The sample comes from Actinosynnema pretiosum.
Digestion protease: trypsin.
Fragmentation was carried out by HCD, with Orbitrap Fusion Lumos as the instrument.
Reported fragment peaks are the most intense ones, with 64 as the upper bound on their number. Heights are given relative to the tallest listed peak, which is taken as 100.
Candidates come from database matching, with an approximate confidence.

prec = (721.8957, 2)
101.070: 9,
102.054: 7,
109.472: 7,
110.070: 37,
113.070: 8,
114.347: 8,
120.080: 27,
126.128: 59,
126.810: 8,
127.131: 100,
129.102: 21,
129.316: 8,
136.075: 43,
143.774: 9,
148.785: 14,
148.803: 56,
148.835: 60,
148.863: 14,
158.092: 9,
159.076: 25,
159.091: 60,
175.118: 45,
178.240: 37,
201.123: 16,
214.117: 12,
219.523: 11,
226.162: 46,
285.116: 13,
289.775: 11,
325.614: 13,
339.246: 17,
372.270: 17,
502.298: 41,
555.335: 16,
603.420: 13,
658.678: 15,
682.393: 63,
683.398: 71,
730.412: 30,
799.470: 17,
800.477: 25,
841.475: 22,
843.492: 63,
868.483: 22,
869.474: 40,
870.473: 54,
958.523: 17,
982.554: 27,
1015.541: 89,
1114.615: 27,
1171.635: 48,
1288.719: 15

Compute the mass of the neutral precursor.
Result 1441.777 Da; calc: (m/z − 1.00728) × 2.

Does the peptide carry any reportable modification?
No modifications to list.

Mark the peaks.
175.12 y1 +R, 502.30 y4 +EVV, 730.41 y6 +LD, 843.49 y7 +L, 958.52 y8 +D, 1015.54 y9 +G, 1114.62 y10 +V, 1171.64 y11 +G, 159.08 b2 +TG, 158.09 y1-NH3, 214.12 internal GVG, 102.05 imm E

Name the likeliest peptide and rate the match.
TGLGVGDLLDEVVR [very strong, 99%]

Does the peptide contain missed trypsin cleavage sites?
No site was missed.